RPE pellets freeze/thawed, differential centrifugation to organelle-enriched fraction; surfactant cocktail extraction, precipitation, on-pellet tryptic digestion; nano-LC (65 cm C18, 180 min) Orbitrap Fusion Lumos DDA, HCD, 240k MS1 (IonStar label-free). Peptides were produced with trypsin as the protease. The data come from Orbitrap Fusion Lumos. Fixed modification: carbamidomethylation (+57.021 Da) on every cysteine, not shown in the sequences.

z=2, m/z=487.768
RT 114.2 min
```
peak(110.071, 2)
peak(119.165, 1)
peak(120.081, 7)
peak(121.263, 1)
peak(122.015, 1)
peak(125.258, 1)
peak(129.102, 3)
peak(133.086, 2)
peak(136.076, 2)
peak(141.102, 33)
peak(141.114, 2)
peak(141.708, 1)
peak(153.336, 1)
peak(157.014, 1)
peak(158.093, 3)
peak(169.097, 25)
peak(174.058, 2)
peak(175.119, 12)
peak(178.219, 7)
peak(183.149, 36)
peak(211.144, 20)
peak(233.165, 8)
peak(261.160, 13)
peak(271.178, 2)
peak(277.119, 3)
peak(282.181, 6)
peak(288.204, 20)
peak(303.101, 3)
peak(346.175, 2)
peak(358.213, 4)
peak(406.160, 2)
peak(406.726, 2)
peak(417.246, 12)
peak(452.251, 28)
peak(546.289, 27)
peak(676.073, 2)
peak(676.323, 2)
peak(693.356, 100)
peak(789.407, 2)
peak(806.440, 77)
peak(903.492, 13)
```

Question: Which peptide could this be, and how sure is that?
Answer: APLFEELR [0.99]

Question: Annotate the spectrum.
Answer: imm F 120.081, a2 141.102, y1-NH3 158.093, b2 169.097, y1 175.119, int. PL-CO 183.149, int. PL 211.144, int. LF-CO 233.165, int. LF 261.160, y2-NH3 271.178, int. FE 277.119, b3 282.181, y2 288.204, int. PLF 358.213, int. FEE 406.160, y3 417.246, y7 2+ 452.251, y4 546.289, y5-NH3 676.323, y5 693.356, y6-NH3 789.407, y6 806.440, y7 903.492

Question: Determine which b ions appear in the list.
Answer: b2 and b3.

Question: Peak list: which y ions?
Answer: y1, y2, y3, y4, y5, y6 and y7.

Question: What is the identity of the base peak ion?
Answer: That peak, m/z 693.356, is y5: the last 5 residues (FEELR), charge 1+.

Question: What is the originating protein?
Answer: Ragulator complex protein LAMTOR3 (LAMTOR3, Q9UHA4), residues 111 to 118.